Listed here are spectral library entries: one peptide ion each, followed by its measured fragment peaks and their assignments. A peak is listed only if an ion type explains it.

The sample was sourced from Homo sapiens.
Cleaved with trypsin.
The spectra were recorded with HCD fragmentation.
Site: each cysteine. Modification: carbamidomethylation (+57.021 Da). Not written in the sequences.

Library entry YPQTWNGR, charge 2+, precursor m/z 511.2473
136.076 253 imm. Y
175.119 55 y(1)
198.124 28 int PQ-CO
226.119 158 int PQ
233.130 203 a(2)
261.121 51 b(2)
346.184 93 y(3)
372.182 153 y(6)-H2O^2
420.712 108 y(7)-H2O^2
421.203 186 y(7)-NH3^2
429.716 999 y(7)^2
532.265 240 y(4)
633.313 591 y(5)
744.347 157 y(6)-NH3
761.369 651 y(6)
858.422 184 y(7)
ID confidence: near certain, 99%

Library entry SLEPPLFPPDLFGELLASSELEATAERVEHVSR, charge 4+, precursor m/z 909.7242
120.081 198 imm. F
173.128 224 a(2)
175.119 79 y(1)
183.149 35 int PL-CO
187.071 77 int GE
201.123 214 b(2)
205.097 28 int FG
211.144 57 int PL
215.138 32 int LE-CO
227.175 41 int LL
243.134 38 int LE
245.129 30 int FP
300.156 43 int GEL
308.197 140 int PPL
310.140 76 int PPD
326.170 28 int PDL
330.166 83 b(3)
334.139 60 int FGE
423.223 96 int PPDL
441.748 27 y(7)^2
455.265 172 int PPLF
498.278 103 y(4)
570.293 82 int PPDLF
627.315 60 y(5)
627.830 136 y(11)^2
637.354 76 b(6)
692.353 54 y(12)^2
748.893 114 y(13)^2
756.427 71 a(7)
784.423 436 b(7)
804.413 28 y(14)-H2O^2
813.415 113 y(14)^2
856.930 270 y(15)^2
891.439 46 y(16)-H2O^2
891.941 75 y(16)-NH3^2
900.446 640 y(16)^2
926.958 84 y(17)-H2O^2
935.965 999 y(17)^2
951.484 245 y(26)^3
951.818 661 y(26)^3 13C
983.506 51 y(18)-H2O^2
983.999 76 y(18)-NH3^2
992.507 567 y(18)^2
1049.049 191 y(19)^2
1049.551 274 y(19)^2 13C
1102.902 148 y(30)^3
1113.569 62 y(20)^2
1142.079 212 y(21)^2
1142.583 384 y(21)^2 13C
1166.591 32 y(10)-NH3
1206.631 41 b(11)
1207.628 45 b(11) 13C
1215.616 88 y(22)^2
1216.116 152 y(22)^2 13C
1237.627 28 y(11)-NH3
1272.152 32 y(23)^2
1272.663 69 y(23)^2 13C
1378.199 64 y(25)^2
1378.698 144 y(25)^2 13C
1426.726 88 y(26)^2
1539.765 47 b(14)
1540.775 49 b(14) 13C
1653.855 28 y(30)^2
ID confidence: near certain, 99%

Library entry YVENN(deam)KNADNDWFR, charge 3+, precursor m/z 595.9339
102.055 199 imm. E
120.081 190 imm. F
136.076 999 imm. Y
159.078 28 int AD-CO
159.091 153 imm. W
175.118 123 y(1)
187.070 26 int AD
201.123 136 int VE-CO
226.082 41 int EN-H2O
229.119 92 int VE
235.144 654 a(2)
244.093 22 int EN
244.129 52 int N(deam)K
245.129 18 b(2)-H2O
263.139 139 b(2)
322.187 46 y(2)
392.187 43 b(3)
508.270 116 y(3)
583.269 82 y(9)^2
631.789 23 y(10)-H2O^2
632.283 49 y(10)-NH3^2
640.787 93 y(10)^2
689.295 46 y(11)-NH3^2
697.810 78 y(11)^2
737.337 80 y(5)
753.321 188 y(12)-H2O^2
762.327 175 y(12)^2
803.357 18 y(13)-NH3^2
811.853 55 y(13)^2
852.363 68 y(6)
923.403 92 y(7)
1037.439 148 y(8)
1280.570 19 y(10)
ID confidence: very likely, 95%